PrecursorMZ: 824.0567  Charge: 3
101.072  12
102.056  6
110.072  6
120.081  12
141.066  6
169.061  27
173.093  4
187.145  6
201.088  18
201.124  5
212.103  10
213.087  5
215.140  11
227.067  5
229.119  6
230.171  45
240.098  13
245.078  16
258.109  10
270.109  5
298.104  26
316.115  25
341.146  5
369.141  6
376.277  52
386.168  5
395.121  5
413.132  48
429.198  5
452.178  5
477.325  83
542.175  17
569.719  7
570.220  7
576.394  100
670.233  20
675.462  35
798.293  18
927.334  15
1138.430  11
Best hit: (+42.01)-S(+79.97)GEDEQQEQTIAEDLVVTK(+229.16) (high, 99%)
Modified residues: acetylation on the N-terminus, phosphorylation on S1 and a TMT 6/10/11-plex tag on K19
Precursor mass error: +4.9 ppm
Intensity explained: 88%
Backbone bonds with an ion: 4 of 18
Source protein: Proliferation-associated protein 2G4 (Pa2g4, P50580)
Protein's organism: Mus musculus
Observed mass: 2469.148 Da
Order taken from the database: S1-L15
Annotated peaks: y1 (376.277), y2 (477.325), y3 (576.394), y4 (675.462), b2-H3PO4 (169.061), b3-H3PO4 (298.104), b4-H3PO4 (413.132), b5-H3PO4 (542.175), b6-H3PO4 (670.233), b7-H3PO4 (798.293), b8-H3PO4 (927.334), internal-AE-CO (173.093), internal-TI-CO (187.145), internal-AE (201.088), internal-VT (201.124), internal-TI (215.140), internal-ED-H2O (227.067), internal-DL (229.119), internal-EQ-H2O (240.098), internal-ED (245.078), internal-EQ (258.109), internal-AED (316.115), internal-EQQ (386.168), internal-IAED (429.198), Imm-Q (101.072), Imm-E (102.056), intact tag (230.171)

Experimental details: Taxon: Mus musculus. Recorded for this sample: method: TMT labelled, phosphopeptide enrichment, LC-MS/MS. enzyme=trypsin. The technique used to fragment the peptides was HCD.